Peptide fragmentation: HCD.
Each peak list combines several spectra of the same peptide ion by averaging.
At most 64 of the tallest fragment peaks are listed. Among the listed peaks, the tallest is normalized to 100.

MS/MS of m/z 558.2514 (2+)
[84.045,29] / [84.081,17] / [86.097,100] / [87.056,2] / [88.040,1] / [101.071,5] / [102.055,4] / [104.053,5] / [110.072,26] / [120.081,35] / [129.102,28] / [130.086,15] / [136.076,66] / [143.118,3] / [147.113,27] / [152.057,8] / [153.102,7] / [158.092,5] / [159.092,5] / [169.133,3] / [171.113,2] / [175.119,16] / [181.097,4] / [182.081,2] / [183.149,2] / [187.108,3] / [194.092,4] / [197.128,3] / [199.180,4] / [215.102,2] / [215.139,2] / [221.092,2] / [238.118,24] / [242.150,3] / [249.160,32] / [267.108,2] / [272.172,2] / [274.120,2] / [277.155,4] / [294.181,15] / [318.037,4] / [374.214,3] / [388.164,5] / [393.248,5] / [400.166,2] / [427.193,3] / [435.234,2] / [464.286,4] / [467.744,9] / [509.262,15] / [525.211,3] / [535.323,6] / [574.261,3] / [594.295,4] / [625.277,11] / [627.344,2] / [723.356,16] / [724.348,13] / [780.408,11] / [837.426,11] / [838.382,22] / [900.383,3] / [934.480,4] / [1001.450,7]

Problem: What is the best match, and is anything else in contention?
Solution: {"T(+79.97)PGNMAAVFK": "99%"}

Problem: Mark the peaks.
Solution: imm K-NH3 at 84.081, imm N at 87.056, imm M at 104.053, imm F at 120.081, y1-H2O at 129.102, y1-NH3 at 130.086, y1 at 147.113, b2-H3PO4 at 181.097, b3-H3PO4 at 238.118, int(AAV) at 242.150, int(MAA) at 274.120, y2-NH3 at 277.155, y2 at 294.181, int(NMAA) at 388.164, y3 at 393.248, int(PGNM) at 400.166, y4 at 464.286, y9^2+ at 467.744, p-H3PO4^2+ at 509.262, y5 at 535.323, b7-H3PO4 at 625.277, b8-H3PO4 at 724.348, y7 at 780.408, y8 at 837.426, y9 at 934.480

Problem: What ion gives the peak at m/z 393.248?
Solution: The signal at m/z 393.248 is annotated y3: the last 3 residues (VFK), charge 1+.

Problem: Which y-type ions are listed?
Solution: y1, y2, y3, y4, y5, y7, y8 and y9.

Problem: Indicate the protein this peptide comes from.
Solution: Putative glutamine amidotransferase YafJ (yafJ, Q47147), residues 148 to 157.